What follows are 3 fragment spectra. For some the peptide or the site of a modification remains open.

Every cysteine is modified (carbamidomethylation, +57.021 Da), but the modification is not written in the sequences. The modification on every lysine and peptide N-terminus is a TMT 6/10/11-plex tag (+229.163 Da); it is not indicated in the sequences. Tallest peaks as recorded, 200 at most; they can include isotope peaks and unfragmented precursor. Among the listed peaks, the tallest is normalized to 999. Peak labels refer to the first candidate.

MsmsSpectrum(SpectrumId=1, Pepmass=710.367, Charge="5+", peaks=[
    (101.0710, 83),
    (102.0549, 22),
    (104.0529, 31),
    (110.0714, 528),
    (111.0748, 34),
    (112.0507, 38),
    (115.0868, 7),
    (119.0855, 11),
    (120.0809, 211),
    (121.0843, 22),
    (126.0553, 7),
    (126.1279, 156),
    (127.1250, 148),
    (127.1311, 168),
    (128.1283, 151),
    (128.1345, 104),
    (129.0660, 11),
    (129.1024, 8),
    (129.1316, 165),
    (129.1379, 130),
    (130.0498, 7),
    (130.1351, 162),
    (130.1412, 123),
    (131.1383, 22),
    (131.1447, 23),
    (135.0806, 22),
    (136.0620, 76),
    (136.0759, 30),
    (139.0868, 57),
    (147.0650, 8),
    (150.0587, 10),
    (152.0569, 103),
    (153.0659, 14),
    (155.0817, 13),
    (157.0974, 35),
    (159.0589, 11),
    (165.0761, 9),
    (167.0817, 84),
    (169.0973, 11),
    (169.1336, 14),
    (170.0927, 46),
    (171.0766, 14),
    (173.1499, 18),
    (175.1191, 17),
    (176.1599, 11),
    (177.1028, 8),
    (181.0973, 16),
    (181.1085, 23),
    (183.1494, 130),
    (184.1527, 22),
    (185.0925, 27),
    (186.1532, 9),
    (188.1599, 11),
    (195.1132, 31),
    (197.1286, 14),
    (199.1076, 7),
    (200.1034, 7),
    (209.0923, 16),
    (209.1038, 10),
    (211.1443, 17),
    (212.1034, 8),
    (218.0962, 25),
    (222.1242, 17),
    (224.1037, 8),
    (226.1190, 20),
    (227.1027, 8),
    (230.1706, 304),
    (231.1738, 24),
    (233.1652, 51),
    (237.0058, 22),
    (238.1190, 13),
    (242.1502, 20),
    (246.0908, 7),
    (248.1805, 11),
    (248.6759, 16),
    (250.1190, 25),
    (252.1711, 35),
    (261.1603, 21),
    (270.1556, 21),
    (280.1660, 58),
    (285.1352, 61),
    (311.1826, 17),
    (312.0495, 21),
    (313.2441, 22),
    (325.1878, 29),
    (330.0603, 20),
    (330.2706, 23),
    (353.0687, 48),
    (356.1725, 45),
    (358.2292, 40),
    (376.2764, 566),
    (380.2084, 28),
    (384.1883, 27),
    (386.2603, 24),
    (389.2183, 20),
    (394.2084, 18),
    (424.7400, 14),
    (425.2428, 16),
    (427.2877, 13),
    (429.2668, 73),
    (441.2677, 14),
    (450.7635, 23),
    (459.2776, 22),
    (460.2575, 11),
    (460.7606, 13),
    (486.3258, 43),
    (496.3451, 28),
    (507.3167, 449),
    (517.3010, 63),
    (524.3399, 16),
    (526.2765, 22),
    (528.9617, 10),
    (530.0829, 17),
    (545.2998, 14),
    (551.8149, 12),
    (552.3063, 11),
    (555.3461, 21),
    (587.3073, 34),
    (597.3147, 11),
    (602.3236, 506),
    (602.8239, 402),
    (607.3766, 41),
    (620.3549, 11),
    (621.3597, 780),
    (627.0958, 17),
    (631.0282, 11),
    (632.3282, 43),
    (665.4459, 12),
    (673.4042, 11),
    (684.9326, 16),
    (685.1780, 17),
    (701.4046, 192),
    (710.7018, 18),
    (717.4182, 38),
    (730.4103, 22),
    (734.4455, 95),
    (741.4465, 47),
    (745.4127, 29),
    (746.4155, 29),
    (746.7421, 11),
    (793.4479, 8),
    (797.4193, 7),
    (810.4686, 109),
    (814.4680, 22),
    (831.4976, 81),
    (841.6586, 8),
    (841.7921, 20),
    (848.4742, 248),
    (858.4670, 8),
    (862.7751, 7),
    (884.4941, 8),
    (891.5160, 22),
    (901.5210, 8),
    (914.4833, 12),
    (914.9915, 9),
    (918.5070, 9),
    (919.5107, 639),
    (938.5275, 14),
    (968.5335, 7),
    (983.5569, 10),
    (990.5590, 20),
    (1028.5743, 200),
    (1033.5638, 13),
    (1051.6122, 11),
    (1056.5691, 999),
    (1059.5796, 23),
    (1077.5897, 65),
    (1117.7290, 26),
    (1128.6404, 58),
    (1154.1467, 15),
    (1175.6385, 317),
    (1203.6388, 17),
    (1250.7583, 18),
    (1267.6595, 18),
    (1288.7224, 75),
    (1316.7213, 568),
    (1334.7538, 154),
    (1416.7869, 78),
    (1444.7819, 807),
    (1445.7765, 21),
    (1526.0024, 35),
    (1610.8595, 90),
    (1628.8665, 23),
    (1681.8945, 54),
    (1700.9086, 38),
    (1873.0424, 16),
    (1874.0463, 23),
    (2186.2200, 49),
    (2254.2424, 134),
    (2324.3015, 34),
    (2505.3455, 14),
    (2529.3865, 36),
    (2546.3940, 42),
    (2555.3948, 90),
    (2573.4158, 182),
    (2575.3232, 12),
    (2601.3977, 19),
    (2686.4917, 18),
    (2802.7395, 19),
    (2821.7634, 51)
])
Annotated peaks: y1 +K 376.2764, y2 +M 507.3167, y3 +N 621.3597, y3^2+ 311.1826, y4 +L 734.4455, y5 +P 831.4976, b1 +Q 358.2292, b2 +T 459.2776, b4 +EL 701.4046, b5 +F 848.4742, b6 +A 919.5107, b7 +H 1056.5691, b8 +F 1203.6388, b8^2+ 602.3236, b9 +I 1316.7213, b10 +Q 1444.7819, b12 +PS 1628.8665, b14^2+ +AQ 914.4833, y4-NH3 717.4182, y5-NH3 814.4680, y6-H3PO4^2+ 450.7635, b2-H2O 441.2677, b12-H2O 1610.8595, b13-H2O 1681.8945, b16-H3PO4 2254.2424, a6 891.5160, a7 1028.5743, a8 1175.6385, a9 1288.7224, a10 1416.7869, internal PS-CO 157.0974, internal PS-H2O 167.0817, internal PT-H2O 181.0973, internal AH-CO 181.1085, internal PL-CO 183.1494, internal PS 185.0925, internal PT 199.1076, internal AQ 200.1034, internal AH 209.1038, internal PL 211.1443, internal NM-CO 218.0962, internal QP 226.1190, internal LF-CO 233.1652, internal IQ 242.1502, internal NM 246.0908, internal LF 261.1603, internal HF 285.1352, internal PLN 325.1878, internal FAH 356.1725, internal QPSA 384.1883, internal FIQ 389.2183, internal QK 486.3258, internal HFIQ 526.2765, internal PSAQK 741.4465, immonium Q 101.0710, immonium E 102.0549, immonium M 104.0529, immonium H 110.0714, immonium F 120.0809, tag ion 230.1706, tag reporter 126.1279, tag reporter 127.1250, tag reporter 127.1311, tag reporter 128.1283, tag reporter 128.1345, tag reporter 129.1316, tag reporter 129.1379, tag reporter 130.1351, tag reporter 130.1412, tag reporter 131.1383, tag reporter 131.1447, immonium H isotope 111.0748, immonium F isotope 121.0843, internal PL-CO isotope 184.1527, tag ion isotope 231.1738, b8^2+ isotope 602.8239, b14^2+ isotope 914.9915, b10 isotope 1445.7765
Sequences that fit:
1. QTELFAHFIQPSAQKS[Phospho]PTS[Phospho]PLNMK (0.80)
2. QTELFAHFIQPSAQKSPT[Phospho]S[Phospho]PLNMK (0.10)
3. QTELFAHFIQPS[Phospho]AQKSPTS[Phospho]PLNMK (0.05)
The peaks do not settle the modification site.

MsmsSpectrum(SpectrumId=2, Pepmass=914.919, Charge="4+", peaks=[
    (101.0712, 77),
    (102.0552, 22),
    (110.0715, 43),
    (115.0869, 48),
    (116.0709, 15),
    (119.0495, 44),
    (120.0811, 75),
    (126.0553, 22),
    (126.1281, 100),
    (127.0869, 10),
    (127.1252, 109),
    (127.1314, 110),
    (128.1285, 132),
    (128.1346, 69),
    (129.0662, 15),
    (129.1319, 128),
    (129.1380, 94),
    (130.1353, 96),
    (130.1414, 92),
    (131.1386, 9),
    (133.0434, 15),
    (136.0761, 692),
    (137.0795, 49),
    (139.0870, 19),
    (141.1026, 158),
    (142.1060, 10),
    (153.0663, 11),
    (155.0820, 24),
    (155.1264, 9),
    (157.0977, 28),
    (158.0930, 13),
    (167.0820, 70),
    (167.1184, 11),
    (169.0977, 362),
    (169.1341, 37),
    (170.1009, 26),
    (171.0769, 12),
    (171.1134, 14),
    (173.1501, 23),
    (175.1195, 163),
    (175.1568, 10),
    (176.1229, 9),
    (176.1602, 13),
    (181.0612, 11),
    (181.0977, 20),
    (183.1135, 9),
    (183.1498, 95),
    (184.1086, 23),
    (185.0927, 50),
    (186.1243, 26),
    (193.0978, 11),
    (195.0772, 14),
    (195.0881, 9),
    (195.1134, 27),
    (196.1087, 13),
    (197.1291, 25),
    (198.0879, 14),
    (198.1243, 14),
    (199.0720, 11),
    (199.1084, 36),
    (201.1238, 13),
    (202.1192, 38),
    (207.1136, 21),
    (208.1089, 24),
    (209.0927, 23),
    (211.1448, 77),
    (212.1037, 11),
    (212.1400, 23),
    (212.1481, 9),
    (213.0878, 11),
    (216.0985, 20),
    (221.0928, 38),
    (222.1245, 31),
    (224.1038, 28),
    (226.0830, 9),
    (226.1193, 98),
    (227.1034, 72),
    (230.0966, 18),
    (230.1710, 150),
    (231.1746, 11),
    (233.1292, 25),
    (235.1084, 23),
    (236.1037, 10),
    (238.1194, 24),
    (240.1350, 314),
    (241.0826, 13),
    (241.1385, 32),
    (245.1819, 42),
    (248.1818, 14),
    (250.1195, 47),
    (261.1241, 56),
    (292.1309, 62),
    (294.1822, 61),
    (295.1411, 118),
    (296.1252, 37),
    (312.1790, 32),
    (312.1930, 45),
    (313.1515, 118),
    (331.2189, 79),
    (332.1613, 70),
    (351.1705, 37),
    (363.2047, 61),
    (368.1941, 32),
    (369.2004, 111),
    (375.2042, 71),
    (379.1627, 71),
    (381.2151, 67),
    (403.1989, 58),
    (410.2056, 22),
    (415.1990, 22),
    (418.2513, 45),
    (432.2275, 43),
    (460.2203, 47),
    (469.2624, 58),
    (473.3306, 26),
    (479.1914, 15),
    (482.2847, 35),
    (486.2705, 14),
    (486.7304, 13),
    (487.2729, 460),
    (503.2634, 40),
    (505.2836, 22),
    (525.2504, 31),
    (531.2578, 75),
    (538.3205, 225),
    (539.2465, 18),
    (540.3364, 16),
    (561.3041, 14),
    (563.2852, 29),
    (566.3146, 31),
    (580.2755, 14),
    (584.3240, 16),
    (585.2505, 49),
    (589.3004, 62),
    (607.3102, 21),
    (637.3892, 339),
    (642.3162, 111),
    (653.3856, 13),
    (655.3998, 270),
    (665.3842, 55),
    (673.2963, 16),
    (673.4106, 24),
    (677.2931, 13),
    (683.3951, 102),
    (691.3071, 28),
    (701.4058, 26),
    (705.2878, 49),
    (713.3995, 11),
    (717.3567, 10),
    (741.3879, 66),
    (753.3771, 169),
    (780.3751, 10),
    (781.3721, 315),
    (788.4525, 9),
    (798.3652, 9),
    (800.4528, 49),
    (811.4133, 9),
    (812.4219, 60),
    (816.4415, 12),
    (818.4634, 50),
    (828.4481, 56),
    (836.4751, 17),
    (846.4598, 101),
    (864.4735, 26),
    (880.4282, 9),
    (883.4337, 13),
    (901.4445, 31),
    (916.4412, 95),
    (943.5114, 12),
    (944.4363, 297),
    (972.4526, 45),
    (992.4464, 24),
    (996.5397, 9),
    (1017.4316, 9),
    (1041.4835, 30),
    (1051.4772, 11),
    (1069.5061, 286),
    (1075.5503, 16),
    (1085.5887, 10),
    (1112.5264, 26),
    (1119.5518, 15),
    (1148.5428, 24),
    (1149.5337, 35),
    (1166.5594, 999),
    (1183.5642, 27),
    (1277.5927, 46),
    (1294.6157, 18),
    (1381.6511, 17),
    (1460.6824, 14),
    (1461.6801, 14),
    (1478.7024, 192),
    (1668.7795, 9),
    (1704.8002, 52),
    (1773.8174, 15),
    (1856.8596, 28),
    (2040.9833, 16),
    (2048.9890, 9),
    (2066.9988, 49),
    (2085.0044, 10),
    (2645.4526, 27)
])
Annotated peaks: y1 +R 175.1195, y2 +H 312.1790, y3 +G 369.2004, y4 +I 482.2847, y5 +C 642.3162, y6 +V 741.3879, y7 +A 812.4219, y8 +C 972.4526, y8^2+ 486.7304, y9 +P 1069.5061, y10 +P 1166.5594, y11 +Q 1294.6157, y12 +S 1381.6511, y13 +P 1478.7024, y15 +PE 1704.8002, b1 +T 331.2189, b2 +S 418.2513, b3 +S[Phospho] 585.2505, b5 +PV 781.3721, b6 +Y 944.4363, b7 +P 1041.4835, b8 +A 1112.5264, b9 +A 1183.5642, y1-NH3 158.0930, y5-NH3^2+ 313.1515, y10-NH3 1149.5337, y11-NH3 1277.5927, y13-H2O 1460.6824, y13-NH3 1461.6801, y16-H3PO4 1773.8174, y19-H3PO4 2085.0044, b3-H3PO4 487.2729, b4-H3PO4 584.3240, b5-H3PO4 683.3951, b6-H3PO4 846.4598, b7-H3PO4 943.5114, b9-H3PO4 1085.5887, a5 753.3771, a6 916.4412, internal GA 129.0662, internal PA-CO 141.1026, internal PS-CO 157.0977, internal PS-H2O 167.0820, internal PP-CO 167.1184, internal PA 169.0977, internal PV-CO 169.1341, internal AV 171.1134, internal PL-CO 183.1498, internal PS 185.0927, internal YG-CO 193.0978, internal GH 195.0881, internal PP 195.1134, internal PV 197.1291, internal SQ-H2O 198.0879, internal QP-CO 198.1243, internal PE-CO 199.1084, internal AY-CO 207.1136, internal PE-H2O 209.0927, internal PL 211.1448, internal SQ 216.0985, internal YG 221.0928, internal QP 226.1193, internal PE 227.1034, internal YP-CO 233.1292, internal AY 235.1084, internal PAA 240.1350, internal YP 261.1241, internal AYG 292.1309, internal PLT-H2O 294.1822, internal PLT 312.1930, internal YPA 332.1613, internal YPAA 403.1989, internal PSQP 410.2056, internal PAAYG 460.2203, internal PLTS[Phospho] 479.1914, internal PPCAV 525.2504, internal PAAYGA 531.2578, internal PEPSQ 539.2465, internal PLTS[Phospho]PE 705.2878, immonium Q 101.0712, immonium E 102.0552, immonium H 110.0715, immonium C(cam) 133.0434, immonium Y 136.0761, tag ion 230.1710, tag reporter 126.1281, tag reporter 127.1252, tag reporter 127.1314, tag reporter 128.1285, tag reporter 128.1346, tag reporter 129.1319, tag reporter 129.1380, tag reporter 130.1353, tag reporter 130.1414, tag reporter 131.1386, immonium Y isotope 137.0795, internal PA-CO isotope 142.1060, internal PA isotope 170.1009, y1 isotope 176.1229, internal PL isotope 212.1481, tag ion isotope 231.1746, internal PAA isotope 241.1385
Sequences that fit:
1. TSS[Phospho]PVYPAAYGAPLTS[Phospho]PEPSQPPCAVCIGHR (0.65)
2. TSS[Phospho]PVYPAAY[Phospho]GAPLTSPEPSQPPCAVCIGHR (0.15)
3. TSS[Phospho]PVYPAAYGAPLT[Phospho]SPEPSQPPCAVCIGHR (0.15)
The peaks do not settle the modification site.

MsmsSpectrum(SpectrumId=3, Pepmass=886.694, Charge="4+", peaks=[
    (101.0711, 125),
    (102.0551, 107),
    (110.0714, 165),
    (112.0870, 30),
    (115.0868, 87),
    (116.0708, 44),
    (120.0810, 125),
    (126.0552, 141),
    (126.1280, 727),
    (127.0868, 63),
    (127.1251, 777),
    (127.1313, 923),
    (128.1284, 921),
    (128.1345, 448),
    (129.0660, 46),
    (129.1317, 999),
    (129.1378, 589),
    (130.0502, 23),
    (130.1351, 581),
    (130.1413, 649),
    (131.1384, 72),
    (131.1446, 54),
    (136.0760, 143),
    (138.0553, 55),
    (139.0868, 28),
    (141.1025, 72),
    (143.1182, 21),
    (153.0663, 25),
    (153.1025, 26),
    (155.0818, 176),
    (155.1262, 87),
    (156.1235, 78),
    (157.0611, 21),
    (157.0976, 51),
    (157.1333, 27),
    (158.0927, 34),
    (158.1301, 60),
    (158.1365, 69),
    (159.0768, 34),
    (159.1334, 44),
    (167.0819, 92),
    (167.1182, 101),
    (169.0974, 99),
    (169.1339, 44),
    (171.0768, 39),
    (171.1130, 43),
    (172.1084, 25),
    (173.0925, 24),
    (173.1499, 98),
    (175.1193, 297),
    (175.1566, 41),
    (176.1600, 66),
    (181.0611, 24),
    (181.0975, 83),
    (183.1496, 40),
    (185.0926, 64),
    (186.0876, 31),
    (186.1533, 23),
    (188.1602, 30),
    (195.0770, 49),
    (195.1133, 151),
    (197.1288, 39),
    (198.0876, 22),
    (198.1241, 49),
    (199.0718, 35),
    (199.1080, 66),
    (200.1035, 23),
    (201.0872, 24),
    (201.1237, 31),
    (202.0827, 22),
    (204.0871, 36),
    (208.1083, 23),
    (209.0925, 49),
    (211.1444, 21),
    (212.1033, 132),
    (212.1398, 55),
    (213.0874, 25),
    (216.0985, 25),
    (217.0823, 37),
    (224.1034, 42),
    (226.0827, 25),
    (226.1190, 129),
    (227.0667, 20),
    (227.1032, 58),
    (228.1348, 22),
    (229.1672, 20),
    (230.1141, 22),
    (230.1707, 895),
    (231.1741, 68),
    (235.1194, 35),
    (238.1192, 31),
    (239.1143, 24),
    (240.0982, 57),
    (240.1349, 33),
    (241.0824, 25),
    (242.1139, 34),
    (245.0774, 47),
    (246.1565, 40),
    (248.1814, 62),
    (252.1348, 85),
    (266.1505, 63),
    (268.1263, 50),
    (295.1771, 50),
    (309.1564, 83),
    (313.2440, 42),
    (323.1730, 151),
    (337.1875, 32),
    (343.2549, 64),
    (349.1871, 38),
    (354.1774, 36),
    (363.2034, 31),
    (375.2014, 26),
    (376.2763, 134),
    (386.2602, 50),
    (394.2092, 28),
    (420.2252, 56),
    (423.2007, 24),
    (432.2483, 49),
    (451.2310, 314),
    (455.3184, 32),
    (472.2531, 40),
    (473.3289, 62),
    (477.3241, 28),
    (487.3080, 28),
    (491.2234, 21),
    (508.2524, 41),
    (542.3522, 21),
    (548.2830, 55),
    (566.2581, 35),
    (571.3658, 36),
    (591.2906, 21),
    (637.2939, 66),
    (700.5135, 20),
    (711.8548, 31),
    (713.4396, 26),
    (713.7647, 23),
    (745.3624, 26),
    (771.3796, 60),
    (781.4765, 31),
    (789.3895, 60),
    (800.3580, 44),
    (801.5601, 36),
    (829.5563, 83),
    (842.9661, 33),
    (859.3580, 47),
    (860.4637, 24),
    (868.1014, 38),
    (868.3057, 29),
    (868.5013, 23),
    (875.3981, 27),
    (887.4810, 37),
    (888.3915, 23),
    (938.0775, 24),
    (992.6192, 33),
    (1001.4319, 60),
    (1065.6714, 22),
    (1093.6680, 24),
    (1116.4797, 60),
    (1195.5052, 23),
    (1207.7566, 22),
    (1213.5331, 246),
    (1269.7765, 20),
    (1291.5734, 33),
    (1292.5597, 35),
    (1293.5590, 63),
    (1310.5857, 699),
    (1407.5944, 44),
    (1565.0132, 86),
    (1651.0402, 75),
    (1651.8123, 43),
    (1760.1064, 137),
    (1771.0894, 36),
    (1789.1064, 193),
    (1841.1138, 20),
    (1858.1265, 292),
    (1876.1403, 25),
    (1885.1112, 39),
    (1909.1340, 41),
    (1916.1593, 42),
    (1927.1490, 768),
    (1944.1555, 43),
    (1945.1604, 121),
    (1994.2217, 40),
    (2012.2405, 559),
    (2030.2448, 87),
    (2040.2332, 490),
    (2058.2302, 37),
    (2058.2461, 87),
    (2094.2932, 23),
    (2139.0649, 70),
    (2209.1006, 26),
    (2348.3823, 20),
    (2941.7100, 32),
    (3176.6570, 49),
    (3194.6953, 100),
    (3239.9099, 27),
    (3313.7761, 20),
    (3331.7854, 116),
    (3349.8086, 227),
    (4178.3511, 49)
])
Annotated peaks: y1 +R 175.1193, y3 +FE 451.2310, y3^2+ 226.1190, y4 +D 566.2581, y5 +A 637.2939, y6 +Y 800.3580, y8 +NS 1001.4319, b1 +L 343.2549, b2 +K 700.5135, b3 +E 829.5563, b4 +Y 992.6192, b5 +T 1093.6680, b8 +IKS 1651.0402, y1-NH3 158.0927, y10-NH3 1195.5052, y11-H2O 1291.5734, y11-NH3 1292.5597, b9-NH3 1771.0894, a3 801.5601, a5 1065.6714, immonium E 102.0551, immonium H 110.0714, immonium R-NH3 112.0870, immonium F 120.0810, immonium Y 136.0760, tag ion 230.1707, tag reporter 126.1280, tag reporter 127.1251, tag reporter 127.1313, tag reporter 128.1284, tag reporter 128.1345, tag reporter 129.1317, tag reporter 129.1378, tag reporter 130.1351, tag reporter 130.1413, tag reporter 131.1384, tag reporter 131.1446, tag ion isotope 231.1741
Sequences that fit:
1. LKEYTIKSHS[Phospho]S[Phospho]LPPNNSYADFER (0.35)
2. LKEYTIKSHS[Phospho]SLPPNNS[Phospho]YADFER (0.10)
3. LKEYTIKSHSS[Phospho]LPPNNS[Phospho]YADFER (0.05)
4. LKEY[Phospho]TIKSHS[Phospho]SLPPNNSYADFER (0.05)
5. something else (0.45)
The peaks do not settle the modification site.

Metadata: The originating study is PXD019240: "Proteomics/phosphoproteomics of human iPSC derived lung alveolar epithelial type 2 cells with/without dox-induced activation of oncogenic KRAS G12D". The origin of the sample is Homo sapiens. Digestion: trypsin. The instrument was Q Exactive HF-X. The peak lists were processed by MaxQuant, which moves fragments of known charge to their 1+ m/z.